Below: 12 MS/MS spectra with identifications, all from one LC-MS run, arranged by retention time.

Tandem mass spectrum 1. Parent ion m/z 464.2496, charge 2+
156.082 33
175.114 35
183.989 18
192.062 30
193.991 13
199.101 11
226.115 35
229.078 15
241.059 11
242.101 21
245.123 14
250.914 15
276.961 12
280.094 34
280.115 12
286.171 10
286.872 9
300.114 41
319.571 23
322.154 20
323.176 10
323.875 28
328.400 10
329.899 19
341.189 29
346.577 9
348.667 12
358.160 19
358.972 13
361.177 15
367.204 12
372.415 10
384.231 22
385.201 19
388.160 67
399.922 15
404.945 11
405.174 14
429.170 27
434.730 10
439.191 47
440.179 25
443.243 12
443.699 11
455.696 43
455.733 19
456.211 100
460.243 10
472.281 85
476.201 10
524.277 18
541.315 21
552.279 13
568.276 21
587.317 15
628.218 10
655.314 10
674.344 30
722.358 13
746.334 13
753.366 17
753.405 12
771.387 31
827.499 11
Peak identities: 456.21 [b4], 472.28 [y4], 439.19 [b4-NH3], 300.11 [internal PSD], 175.11 [y1], 771.39 [y7], 674.34 [y6], 341.19 [b3], 455.73 [precursor-NH3++], 587.32 [y5], 245.12 [y2-NH3], 552.28 [b5-NH3], 753.41 [b7], 323.18 [b3-H2O]
Sequences that fit:
1) RPSDIPSR (very high)
Formula: C38H66N14O13; Intensity explained: 35%

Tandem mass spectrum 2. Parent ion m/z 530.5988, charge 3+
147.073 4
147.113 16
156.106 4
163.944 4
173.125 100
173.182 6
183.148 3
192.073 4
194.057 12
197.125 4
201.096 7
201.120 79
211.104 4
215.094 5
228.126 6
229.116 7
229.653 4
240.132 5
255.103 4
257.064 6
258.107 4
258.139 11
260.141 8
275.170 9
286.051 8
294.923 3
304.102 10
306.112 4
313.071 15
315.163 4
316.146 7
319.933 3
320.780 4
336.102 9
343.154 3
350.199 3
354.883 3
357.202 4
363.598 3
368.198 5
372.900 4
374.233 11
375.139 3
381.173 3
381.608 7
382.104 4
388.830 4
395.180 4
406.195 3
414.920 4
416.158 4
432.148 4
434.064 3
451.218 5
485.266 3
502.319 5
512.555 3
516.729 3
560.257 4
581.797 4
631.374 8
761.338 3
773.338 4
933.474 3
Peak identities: 173.13 [a2], 201.12 [b2], 147.11 [y1], 374.23 [y3], 258.14 [y2-NH3], 275.17 [y2], 631.37 [y5], 316.15 [b3], 229.12 [internal DL], 502.32 [y4], 258.11 [internal QE], 432.15 [internal C[+71.0371]QE], 357.20 [y3-NH3], 343.15 [internal DLN], 933.47 [y7], 485.27 [internal QEKV]
Sequences that fit:
1) TVDLNNC[+71.0371]QEKVQK (high)

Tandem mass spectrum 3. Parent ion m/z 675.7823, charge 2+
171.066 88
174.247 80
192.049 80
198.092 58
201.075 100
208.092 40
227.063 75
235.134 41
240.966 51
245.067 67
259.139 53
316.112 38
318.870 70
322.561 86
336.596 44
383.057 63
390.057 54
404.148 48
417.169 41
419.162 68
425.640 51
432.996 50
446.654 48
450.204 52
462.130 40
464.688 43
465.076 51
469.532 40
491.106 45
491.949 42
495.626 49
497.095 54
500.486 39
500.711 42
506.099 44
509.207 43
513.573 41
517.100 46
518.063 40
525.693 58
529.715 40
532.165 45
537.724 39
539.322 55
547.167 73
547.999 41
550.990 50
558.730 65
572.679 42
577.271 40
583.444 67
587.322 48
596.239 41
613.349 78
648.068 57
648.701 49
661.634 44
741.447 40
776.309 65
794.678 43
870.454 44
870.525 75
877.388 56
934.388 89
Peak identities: 934.39 [y7], 776.31 [y5], 877.39 [y6], 259.14 [y2-NH3], 450.20 [y3], 509.21 [y8-H2O++], 417.17 [b4], 596.24 [y4-NH3], 316.11 [b3]
Sequences that fit:
1) AEDTGTYYC[+71.0371]TR (high)

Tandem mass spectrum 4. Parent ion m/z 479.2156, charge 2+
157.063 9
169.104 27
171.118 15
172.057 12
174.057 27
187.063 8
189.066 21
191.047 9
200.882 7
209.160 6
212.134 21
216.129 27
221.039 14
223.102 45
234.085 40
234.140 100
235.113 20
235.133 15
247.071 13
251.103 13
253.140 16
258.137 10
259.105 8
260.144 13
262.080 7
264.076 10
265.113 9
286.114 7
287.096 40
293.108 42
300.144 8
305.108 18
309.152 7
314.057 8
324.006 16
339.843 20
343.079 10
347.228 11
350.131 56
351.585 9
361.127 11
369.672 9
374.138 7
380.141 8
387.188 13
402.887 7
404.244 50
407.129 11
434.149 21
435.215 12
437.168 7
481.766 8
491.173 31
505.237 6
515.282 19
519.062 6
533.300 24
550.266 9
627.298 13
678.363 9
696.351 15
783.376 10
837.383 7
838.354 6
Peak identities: 234.14 [y2], 350.13 [internal YEG], 404.24 [y4], 234.09 [a2], 216.13 [y2-H2O], 533.30 [y5], 515.28 [y5-H2O], 696.35 [y6], 387.19 [internal EGLS], 407.13 [b3-H2O], 347.23 [y3], 258.14 [y5-H2O++], 783.38 [y7], 678.36 [y6-H2O], 380.14 [internal SYE], 262.08 [b2]
Sequences that fit:
1) C[+71.0371]SYEGLSK (high)

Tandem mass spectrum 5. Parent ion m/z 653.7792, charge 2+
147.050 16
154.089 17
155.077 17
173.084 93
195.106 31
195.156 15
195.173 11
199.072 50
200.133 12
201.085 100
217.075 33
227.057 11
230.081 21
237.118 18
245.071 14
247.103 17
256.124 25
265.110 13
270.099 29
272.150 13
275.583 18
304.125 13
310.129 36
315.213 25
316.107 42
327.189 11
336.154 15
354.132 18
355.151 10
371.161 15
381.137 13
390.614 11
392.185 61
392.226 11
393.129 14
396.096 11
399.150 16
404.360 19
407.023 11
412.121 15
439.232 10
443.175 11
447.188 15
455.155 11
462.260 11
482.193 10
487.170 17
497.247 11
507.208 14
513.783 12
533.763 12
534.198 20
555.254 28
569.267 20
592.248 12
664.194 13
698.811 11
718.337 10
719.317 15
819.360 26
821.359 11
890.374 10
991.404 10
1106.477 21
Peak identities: 201.09 [b2], 173.08 [a2], 392.19 [y3], 316.11 [b3], 555.25 [y4], 819.36 [y6], 1106.48 [y9], 399.15 [b4-H2O], 336.15 [internal ATY], 200.13 [y2-H2O], 718.34 [y5], 890.37 [y7]
Sequences that fit:
1) AEDTATYYC[+71.0371]AK (high)

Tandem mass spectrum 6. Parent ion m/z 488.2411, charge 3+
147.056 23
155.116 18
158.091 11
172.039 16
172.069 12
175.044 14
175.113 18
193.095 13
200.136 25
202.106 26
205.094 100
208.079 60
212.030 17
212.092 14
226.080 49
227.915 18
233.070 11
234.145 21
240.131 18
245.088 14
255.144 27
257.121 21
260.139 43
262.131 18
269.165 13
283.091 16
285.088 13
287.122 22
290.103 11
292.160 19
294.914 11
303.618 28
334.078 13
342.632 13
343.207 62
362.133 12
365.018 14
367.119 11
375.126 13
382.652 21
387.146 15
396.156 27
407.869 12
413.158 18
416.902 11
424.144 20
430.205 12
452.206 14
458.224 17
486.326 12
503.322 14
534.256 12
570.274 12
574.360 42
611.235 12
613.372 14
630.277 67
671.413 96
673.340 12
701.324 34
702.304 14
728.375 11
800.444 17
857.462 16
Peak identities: 671.41 [y6], 260.14 [a2], 574.36 [y5], 200.14 [y3-NH3++], 147.06 [a1], 175.11 [y1], 800.44 [y7], 857.46 [y8], 503.32 [y4], 158.09 [y1-NH3]
Sequences that fit:
1) C[+71.0371]IGNM[+15.9949]GEPASLKR (high)

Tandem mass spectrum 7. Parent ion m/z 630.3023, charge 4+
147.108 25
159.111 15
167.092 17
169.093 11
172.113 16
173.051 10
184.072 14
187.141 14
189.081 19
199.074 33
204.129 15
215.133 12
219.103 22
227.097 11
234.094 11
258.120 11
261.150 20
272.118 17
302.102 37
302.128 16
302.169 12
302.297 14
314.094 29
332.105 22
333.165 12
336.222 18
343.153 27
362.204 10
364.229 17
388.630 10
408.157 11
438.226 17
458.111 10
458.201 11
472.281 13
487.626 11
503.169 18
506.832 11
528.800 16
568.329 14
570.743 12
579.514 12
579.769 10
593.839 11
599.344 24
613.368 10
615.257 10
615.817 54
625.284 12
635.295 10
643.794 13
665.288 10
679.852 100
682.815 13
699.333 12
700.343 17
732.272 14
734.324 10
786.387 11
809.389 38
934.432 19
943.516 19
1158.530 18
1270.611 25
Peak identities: 147.11 [y1], 261.15 [y3], 934.43 [y9], 1158.53 [y11], 204.13 [y2], 643.79 [y12++], 570.74 [y11-H2O++], 579.77 [y11++], 362.20 [y4], 635.30 [y12-NH3++], 734.32 [y7]
Sequences that fit:
1) C[+71.0371]LVEKGDVAFVQHSTVEENTGGK (high)

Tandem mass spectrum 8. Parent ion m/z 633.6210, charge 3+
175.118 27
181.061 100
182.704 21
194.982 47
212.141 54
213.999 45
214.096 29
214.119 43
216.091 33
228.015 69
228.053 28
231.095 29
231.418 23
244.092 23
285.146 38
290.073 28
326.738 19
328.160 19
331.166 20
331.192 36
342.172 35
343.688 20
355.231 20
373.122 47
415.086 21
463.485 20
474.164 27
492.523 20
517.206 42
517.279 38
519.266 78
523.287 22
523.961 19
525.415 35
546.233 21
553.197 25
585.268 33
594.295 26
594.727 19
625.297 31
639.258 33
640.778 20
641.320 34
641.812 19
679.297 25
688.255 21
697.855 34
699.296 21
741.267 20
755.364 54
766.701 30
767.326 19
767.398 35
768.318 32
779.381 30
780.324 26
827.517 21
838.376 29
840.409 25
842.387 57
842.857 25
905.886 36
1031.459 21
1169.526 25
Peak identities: 842.39 [y14++], 755.36 [y13++], 373.12 [b3-NH3], 641.32 [y11++], 697.86 [y12++], 216.09 [b2], 779.38 [y7], 1031.46 [y9], 641.81 [y11++ iso1]
Sequences that fit:
1) TNC[+71.0371]DLLHDHGEADFLK (high)

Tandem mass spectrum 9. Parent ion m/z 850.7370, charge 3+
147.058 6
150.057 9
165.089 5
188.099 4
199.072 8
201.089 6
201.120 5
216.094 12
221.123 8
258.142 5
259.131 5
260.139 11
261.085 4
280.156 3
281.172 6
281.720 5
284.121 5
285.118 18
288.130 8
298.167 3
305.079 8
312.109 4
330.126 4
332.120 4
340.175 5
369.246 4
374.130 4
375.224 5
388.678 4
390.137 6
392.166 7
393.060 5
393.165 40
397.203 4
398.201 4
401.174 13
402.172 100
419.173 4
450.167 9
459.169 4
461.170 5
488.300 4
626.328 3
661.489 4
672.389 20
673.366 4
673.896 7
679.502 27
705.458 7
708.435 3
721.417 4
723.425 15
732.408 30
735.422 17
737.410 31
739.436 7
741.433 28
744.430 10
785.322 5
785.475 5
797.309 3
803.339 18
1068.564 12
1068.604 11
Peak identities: 672.39 [y6], 216.09 [b2], 1068.60 [y10], 199.07 [b2-NH3], 390.14 [b3], 258.14 [y2-H2O], 259.13 [y2-NH3], 375.22 [y3], 785.48 [y7], 188.10 [a2], 488.30 [y4]
Sequences that fit:
1) SQC[+71.0371]IMEAEFDEKPADLPSLVEK (high)

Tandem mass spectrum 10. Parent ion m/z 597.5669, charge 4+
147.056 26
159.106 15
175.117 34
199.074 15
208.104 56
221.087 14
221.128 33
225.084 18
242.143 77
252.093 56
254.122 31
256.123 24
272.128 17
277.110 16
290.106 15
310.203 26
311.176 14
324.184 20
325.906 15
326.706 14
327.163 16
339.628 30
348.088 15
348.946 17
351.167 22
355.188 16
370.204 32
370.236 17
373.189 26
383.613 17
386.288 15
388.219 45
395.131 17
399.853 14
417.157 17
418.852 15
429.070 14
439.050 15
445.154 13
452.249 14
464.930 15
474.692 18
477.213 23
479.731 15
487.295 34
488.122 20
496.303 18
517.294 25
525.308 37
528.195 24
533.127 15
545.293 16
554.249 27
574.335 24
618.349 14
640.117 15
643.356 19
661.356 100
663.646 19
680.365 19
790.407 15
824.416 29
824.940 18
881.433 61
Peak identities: 661.36 [y6], 242.14 [b2], 881.43 [y8], 388.22 [y3], 525.31 [b9++], 175.12 [y1], 487.30 [y4], 370.20 [internal LQQ], 824.42 [y7], 574.34 [y5], 643.36 [y6-H2O], 370.24 [b3], 272.13 [y2-NH3]
Sequences that fit:
1) IQKNPVLQQVAC[+71.0371]LGYSSVVNR (high)

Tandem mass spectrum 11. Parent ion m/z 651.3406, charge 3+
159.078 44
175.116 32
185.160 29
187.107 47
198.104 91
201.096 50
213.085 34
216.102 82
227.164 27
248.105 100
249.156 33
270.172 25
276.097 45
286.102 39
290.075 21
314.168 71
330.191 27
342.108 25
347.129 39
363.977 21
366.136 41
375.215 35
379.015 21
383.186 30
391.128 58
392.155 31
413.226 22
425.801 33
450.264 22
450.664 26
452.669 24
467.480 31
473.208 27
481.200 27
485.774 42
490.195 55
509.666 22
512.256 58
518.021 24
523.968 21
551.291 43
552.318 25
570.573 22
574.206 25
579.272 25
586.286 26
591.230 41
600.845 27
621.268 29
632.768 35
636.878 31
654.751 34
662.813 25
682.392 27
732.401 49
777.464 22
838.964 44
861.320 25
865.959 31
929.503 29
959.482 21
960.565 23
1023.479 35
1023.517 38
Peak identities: 248.11 [a2], 314.17 [internal DVV], 391.13 [b3], 512.26 [y8++], 490.20 [b4], 276.10 [b2], 838.96 [y14++], 1023.52 [y8], 929.50 [b8], 473.21 [internal LPDM[+15.9949]], 682.39 [y11++], 586.29 [internal PDM[+15.9949]IL]
Sequences that fit:
1) TC[+71.0371]DVVVKLPDM[+15.9949]ILYQK (high)

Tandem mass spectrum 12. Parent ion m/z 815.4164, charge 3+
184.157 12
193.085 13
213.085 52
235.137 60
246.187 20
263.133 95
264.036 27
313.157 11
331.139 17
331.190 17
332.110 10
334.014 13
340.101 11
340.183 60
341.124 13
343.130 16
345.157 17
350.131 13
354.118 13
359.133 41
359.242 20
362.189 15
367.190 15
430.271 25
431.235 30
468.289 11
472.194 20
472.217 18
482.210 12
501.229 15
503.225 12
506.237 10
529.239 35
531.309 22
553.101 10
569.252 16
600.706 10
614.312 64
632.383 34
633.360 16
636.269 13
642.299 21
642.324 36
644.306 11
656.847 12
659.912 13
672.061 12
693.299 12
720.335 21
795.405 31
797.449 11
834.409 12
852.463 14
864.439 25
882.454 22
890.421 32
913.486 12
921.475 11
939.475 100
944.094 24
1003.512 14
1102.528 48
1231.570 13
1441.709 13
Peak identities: 939.48 [y9], 263.13 [b2], 235.14 [a2], 340.18 [internal PLE], 1102.53 [y10], 359.13 [internal PSC[+71.0371]], 642.32 [internal PSC[+71.0371]LGL], 529.24 [internal PSC[+71.0371]LG], 632.38 [y6], 890.42 [b8], 795.41 [y7], 864.44 [y8-H2O], 430.27 [y4], 882.45 [y8], 531.31 [y5], 720.34 [b6], 359.24 [y3], 472.22 [internal PSC[+71.0371]L], 345.16 [internal C[+71.0371]LG], 362.19 [b3], 1003.51 [b9], 341.12 [internal PSC[+71.0371]-H2O], 350.13 [internal EYG], 1231.57 [y11], 1441.71 [y13], 921.48 [y9-H2O]
Sequences that fit:
1) YVVPSC[+71.0371]LGLPLEYGSYTTALAR (high)

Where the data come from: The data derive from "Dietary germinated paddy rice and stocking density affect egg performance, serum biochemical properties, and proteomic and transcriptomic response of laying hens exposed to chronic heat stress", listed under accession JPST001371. Biological source: Gallus gallus. Laying hens under chronic cyclic heat stress were raised at low or high stocking density and fed diets with 0, 74 or 148 g/kg germinated paddy rice in a 2 × 3 factorial design. Serum was sampled at 0, 7 and 14 weeks and analysed by shotgun proteomics to find proteins responding to density and diet. Serum proteins reduced with DTT, alkylated with iodoacetamide, trypsin-digested; nanoLC on C18 (30 min gradient) coupled to Bruker impact II Q-TOF, positive-mode CID MS/MS; each sample injected in triplicate. Conditions of this sample: strain: Hy-line Brown; material: serum; heat stress: chronic cyclic 27-35 °C; method: nanoLC-MS/MS Q-TOF positive mode. Digestion protease: trypsin.